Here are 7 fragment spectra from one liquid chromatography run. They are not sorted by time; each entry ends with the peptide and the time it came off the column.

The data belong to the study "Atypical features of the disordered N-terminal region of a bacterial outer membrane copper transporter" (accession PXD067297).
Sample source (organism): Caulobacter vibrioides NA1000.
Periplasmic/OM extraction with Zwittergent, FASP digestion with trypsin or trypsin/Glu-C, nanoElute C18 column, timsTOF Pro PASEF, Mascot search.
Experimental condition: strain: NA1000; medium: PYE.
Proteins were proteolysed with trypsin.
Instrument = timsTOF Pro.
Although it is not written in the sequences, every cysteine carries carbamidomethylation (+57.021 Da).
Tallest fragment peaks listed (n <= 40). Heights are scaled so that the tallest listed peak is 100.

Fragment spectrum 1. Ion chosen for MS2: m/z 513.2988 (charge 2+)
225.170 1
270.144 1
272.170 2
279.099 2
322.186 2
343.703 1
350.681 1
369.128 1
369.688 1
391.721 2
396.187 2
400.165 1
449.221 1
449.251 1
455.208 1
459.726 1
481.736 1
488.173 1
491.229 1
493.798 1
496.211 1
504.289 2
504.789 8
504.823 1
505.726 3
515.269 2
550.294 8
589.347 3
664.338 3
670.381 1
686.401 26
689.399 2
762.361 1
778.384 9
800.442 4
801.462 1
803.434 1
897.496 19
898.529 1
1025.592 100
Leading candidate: KPNPGMILR
Probability correct: 99%
Fragment annotation: y5 at 589.347; y6 at 686.401; y6 2+ at 343.703; y7 at 800.442; y8 at 897.496; y8 2+ at 449.251; b3-H2O at 322.186; precursor-H2O 2+ at 504.289; precursor-NH3 2+ at 504.789; precursor at 1025.592; int. NPGM at 400.165
tR = 22.0 min

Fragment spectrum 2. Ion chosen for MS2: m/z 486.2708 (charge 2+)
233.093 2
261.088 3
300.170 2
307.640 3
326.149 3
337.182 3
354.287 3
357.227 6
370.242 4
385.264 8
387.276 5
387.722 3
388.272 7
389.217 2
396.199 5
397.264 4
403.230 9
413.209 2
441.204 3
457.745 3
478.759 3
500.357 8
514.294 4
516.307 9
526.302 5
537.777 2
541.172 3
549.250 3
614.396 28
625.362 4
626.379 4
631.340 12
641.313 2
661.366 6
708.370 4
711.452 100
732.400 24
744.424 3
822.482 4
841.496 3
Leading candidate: MEPNLVIR
Probability correct: 98%
Fragment annotation: y3 at 387.276; y4 at 500.357; y5 at 614.396; y6 at 711.452; b2 at 261.088; y3-NH3 at 370.242; y7-H2O at 822.482; a2 at 233.093
tR = 31.6 min

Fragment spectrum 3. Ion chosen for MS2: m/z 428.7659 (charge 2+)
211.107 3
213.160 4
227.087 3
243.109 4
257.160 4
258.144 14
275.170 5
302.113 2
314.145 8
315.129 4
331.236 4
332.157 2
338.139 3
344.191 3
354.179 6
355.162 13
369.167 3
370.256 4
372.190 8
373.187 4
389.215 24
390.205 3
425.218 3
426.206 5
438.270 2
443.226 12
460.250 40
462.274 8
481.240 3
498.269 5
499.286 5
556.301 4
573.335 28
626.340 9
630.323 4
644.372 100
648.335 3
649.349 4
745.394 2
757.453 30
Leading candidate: VLAIANQK
Probability correct: 99%
Fragment annotation: y2 at 275.170; y3 at 389.215; y4 at 460.250; y5 at 573.335; y6 at 644.372; y7 at 757.453; b2 at 213.160; y2-H2O at 257.160; y2-NH3 at 258.144; y3-NH3 at 372.190; y4-NH3 at 443.226; y5-NH3 at 556.301; int. NQ at 243.109; int. ANQ at 314.145
tR = 19.3 min

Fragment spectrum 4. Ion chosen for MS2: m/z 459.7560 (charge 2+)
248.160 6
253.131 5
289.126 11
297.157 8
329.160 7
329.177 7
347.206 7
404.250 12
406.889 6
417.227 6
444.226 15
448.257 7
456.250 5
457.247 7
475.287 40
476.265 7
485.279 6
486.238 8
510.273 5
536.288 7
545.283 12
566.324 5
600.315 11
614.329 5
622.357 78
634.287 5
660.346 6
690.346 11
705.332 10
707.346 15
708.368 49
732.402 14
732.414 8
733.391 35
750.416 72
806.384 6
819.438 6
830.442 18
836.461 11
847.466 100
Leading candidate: APQFAGVTK
Probability correct: 99%
Fragment annotation: y2 at 248.160; y4 at 404.250; y5 at 475.287; y6 at 622.357; y7 at 750.416; y8 at 847.466; b3 at 297.157; b4 at 444.226; y7-H2O at 732.402; y7-NH3 at 733.391; y8-NH3 at 830.442; int. PQFAGV at 600.315
tR = 20.7 min

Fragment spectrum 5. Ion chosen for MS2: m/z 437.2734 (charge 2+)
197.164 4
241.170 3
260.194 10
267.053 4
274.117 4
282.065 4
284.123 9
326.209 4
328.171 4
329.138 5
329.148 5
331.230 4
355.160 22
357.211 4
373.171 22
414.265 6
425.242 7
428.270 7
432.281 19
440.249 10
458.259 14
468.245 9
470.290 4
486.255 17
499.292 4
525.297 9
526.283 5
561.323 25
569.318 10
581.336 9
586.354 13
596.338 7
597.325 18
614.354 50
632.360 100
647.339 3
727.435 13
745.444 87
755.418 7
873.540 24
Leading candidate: KIAETAIK
Probability correct: 99%
Fragment annotation: y2 at 260.194; y3 at 331.230; y4 at 432.281; y5 at 561.323; y6 at 632.360; y7 at 745.444; b6 at 614.354; b7 at 727.435; b4-NH3 at 425.242; b5-H2O at 525.297; b5-NH3 at 526.283; b6-H2O at 596.338; b6-NH3 at 597.325; a6 at 586.354; precursor-H2O 2+ at 428.270; precursor at 873.540; int. AETA at 373.171
tR = 12.4 min

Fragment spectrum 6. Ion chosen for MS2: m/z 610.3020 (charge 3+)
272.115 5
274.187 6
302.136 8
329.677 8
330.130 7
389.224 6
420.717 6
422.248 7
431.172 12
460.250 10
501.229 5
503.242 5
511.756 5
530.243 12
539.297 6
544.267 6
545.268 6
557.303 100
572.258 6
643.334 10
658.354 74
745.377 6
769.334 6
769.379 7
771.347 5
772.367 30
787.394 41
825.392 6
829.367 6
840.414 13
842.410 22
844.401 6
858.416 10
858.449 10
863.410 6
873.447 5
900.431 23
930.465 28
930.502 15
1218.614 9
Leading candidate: VTAEEIEAGAAETPADVR
Probability correct: 99%
Fragment annotation: y2 at 274.187; y4 at 460.250; y5 at 557.303; y6 at 658.354; y6 2+ at 329.677; y7 at 787.394; y8 at 858.416; b5 at 530.243; b6 at 643.334; b7 at 772.367; b9 at 900.431; y5-H2O at 539.297; y7-H2O at 769.379; y8-H2O at 840.414; y8-H2O 2+ at 420.717; b8-H2O at 825.392; int. TAE at 302.136; int. AEE at 330.130
tR = 32.0 min

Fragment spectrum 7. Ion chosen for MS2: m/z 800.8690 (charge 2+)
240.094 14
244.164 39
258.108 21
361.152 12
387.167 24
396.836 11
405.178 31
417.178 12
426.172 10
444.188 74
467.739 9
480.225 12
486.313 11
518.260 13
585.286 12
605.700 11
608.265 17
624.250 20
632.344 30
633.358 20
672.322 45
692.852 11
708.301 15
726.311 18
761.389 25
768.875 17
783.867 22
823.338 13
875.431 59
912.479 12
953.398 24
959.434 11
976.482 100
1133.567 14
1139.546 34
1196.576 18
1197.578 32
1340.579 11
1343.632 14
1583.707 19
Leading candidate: EQFGYTNEM(ox)QIPK
Probability correct: 99%
Fragment annotation: y2 at 244.164; y5 at 632.344; y6 at 761.389; y7 at 875.431; y8 at 976.482; y9 at 1139.546; y10 at 1196.576; y11 at 1343.632; y11 2+ at 672.322; b2 at 258.108; b3 at 405.178; b6 at 726.311; y8-CH4SO at 912.479; y8-NH3 2+ at 480.225; b2-H2O at 240.094; b3-H2O at 387.167; b4-H2O at 444.188; b6-H2O at 708.301; b7-NH3 at 823.338; precursor-CH4SO 2+ at 768.875
tR = 33.0 min